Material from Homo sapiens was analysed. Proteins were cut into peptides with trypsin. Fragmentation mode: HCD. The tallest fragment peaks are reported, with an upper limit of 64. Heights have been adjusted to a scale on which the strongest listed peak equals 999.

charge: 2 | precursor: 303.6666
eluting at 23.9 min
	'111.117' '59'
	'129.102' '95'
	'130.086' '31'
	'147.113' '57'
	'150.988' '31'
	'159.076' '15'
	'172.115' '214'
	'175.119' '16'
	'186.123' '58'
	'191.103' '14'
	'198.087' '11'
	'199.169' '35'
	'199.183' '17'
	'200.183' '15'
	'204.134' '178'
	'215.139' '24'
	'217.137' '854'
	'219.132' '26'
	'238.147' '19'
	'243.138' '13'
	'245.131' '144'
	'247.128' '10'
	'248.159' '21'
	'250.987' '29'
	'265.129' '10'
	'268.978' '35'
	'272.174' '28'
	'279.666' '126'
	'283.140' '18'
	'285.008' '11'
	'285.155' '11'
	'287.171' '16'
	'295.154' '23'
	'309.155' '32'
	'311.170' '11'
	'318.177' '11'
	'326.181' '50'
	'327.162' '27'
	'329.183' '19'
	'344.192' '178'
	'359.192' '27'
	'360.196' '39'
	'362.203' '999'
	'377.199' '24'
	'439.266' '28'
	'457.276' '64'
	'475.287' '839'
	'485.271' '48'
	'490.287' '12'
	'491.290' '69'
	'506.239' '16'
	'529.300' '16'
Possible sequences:
* MLGTGK | 0.85
Modified residues: none | Theoretical neutral mass: 605.3207 Da | Bonds covered: 4 of 5 | Residues the ladder does not order: G3-T4
Annotated peaks: 362.20 y4 | 217.14 a2 | 475.29 y5 | 204.13 y2 | 344.19 y4-18 | 245.13 b2 | 129.10 y1-18 | 457.28 y5-18 | 186.12 y2-18 | 147.11 y1 | 130.09 y1-17 | 295.15 p-17(2+) | 238.15 y5(2+) | 329.18 int(LGTG) | 287.17 y3-18 | 159.08 int(GT)